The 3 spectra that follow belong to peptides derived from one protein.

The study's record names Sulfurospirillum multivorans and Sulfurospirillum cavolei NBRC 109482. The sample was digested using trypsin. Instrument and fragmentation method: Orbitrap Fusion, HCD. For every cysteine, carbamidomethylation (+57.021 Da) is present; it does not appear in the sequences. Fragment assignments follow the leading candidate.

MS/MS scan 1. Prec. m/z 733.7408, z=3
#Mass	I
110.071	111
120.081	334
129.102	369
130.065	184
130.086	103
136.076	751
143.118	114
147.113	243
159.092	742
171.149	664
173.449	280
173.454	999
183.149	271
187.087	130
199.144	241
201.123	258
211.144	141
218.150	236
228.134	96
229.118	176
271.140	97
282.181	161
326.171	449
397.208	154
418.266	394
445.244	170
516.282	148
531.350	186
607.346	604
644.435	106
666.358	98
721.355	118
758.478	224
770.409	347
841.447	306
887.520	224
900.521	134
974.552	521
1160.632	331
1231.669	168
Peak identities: 147.11 (y1), 218.15 (y2), 418.27 (y4), 531.35 (y5), 644.44 (y6), 758.48 (y7), 887.52 (y8), 974.55 (y9), 1160.63 (y10), 1231.67 (y11), 199.14 (b2), 129.10 (y1-H2O), 130.09 (y1-NH3), 201.12 (y2-NH3), 171.15 (a2), 183.15 (int. PI-CO), 211.14 (int. PI), 228.13 (int. NL), 229.12 (int. ID), 282.18 (int. PLA), 326.17 (int. PID), 397.21 (int. DPLA), 445.24 (int. PLAY), 516.28 (int. PLAYA), 607.35 (int. PIDPLA), 136.08 (Y immonium), 159.09 (W immonium)
Possible identities:
1) VVPIDPLAYAWSENLLSIAK | very high

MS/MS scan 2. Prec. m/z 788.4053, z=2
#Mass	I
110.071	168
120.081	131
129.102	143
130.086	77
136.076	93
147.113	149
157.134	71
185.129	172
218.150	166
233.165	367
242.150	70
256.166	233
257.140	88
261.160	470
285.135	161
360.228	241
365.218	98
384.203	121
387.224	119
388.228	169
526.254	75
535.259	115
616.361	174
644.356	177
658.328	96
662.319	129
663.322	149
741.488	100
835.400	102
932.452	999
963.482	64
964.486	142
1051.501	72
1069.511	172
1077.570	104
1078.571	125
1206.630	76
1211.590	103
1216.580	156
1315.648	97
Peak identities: 147.11 (y1), 218.15 (y2), 365.22 (y3), 835.40 (y7), 932.45 (y8), 1069.51 (y9), 535.26 (y9 2+), 1216.58 (y10), 1315.65 (y11), 658.33 (y11 2+), 261.16 (b2), 360.23 (b3), 644.36 (b5), 1211.59 (b10), 129.10 (y1-H2O), 130.09 (y1-NH3), 1051.50 (y9-H2O), 526.25 (y9-H2O 2+), 233.17 (a2), 616.36 (a5), 257.14 (int. FH-CO), 285.14 (int. FH), 384.20 (int. VFH), 110.07 (H immonium), 120.08 (F immonium), 136.08 (Y immonium)
Possible identities:
1) FIVFHPSYGYFAK | very high

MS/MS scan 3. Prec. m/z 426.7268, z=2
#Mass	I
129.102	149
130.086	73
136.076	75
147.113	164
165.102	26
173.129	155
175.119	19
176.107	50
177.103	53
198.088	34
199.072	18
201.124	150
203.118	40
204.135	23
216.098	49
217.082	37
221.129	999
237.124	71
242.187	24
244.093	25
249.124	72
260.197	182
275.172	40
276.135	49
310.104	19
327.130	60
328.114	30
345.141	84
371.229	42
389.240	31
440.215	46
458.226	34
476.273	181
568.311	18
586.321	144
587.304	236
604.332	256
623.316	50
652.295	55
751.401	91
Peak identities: 147.11 (y1), 260.20 (y2), 389.24 (y3), 476.27 (y4), 604.33 (y5), 751.40 (y6), 249.12 (b2), 129.10 (y1-H2O), 130.09 (y1-NH3), 242.19 (y2-H2O), 371.23 (y3-H2O), 586.32 (y5-H2O), 587.30 (y5-NH3), 221.13 (a2), 198.09 (int. QS-H2O), 199.07 (int. SE-H2O), 216.10 (int. QS), 217.08 (int. SE), 276.14 (int. FQ), 327.13 (int. QSE-H2O), 345.14 (int. QSE), 458.23 (int. QSEL)
Possible identities:
1) TFQSELK | very high

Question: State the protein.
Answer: Manganese/zinc/iron chelate uptake transporter (MZT) family, periplasmic-binding protein (SMUL_0188, A0AA86DYA4, Sulfurospirillum multivorans).

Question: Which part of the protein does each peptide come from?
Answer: FIVFHPSYGYFAK (196-208), VVPIDPLAYAWSENLLSIAK (266-285), TFQSELK (286-292).

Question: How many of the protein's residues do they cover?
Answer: Sequence coverage: 40/292 residues, 14%.